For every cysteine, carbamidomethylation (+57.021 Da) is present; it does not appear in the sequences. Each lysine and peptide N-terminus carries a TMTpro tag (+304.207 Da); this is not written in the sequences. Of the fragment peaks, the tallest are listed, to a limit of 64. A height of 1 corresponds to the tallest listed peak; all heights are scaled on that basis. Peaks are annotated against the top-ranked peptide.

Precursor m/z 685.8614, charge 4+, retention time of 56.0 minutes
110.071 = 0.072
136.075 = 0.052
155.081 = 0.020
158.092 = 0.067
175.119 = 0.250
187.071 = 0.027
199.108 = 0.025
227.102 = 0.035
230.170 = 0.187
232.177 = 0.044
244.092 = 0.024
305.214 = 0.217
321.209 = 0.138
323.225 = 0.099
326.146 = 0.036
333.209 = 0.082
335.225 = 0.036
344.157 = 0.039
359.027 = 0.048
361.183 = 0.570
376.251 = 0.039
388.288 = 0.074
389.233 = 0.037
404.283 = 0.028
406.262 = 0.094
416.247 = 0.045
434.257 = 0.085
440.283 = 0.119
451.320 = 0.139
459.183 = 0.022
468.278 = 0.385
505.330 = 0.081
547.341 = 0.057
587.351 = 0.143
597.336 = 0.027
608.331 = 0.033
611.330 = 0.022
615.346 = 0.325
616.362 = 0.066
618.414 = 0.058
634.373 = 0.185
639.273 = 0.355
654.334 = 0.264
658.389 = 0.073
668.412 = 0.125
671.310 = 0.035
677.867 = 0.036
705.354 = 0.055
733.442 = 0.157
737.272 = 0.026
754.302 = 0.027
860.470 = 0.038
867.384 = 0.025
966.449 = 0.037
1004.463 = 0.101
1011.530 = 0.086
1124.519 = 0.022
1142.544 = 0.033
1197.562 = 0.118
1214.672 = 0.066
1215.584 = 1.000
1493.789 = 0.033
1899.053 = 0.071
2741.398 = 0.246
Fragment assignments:
mz,ion
175.119,y1
705.354,y7
1004.463,y10
1493.789,y12
434.257,b1
547.341,b2
634.373,b3
860.470,b5
158.092,y1-NH3
616.362,b3-H2O
406.262,a1
305.214,intact tag
Top candidate: ELSPEQSTAGKPSDGSSALDR, 0.85; alternatively something unlisted, 0.15
Mods: only the fixed ones; Calculated monoisotopic mass: 2739.4172 Da; Precursor error: -0.3 ppm; Cleavages seen: 8 of 20; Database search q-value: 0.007; Protein: Guanine nucleotide-binding protein-like 3 (Gnl3, Q8CI11); Position in protein: 503-523; Taxon: Mus musculus; Precursor neutral mass: 2739.416 Da

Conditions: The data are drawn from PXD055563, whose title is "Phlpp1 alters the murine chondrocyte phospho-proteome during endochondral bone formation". The sample originates from Mus musculus. Sample details: material: chondrocytes; extract: total protein (unenriched); fraction: 07. Digestion protease: trypsin. MS used: Orbitrap Fusion Lumos.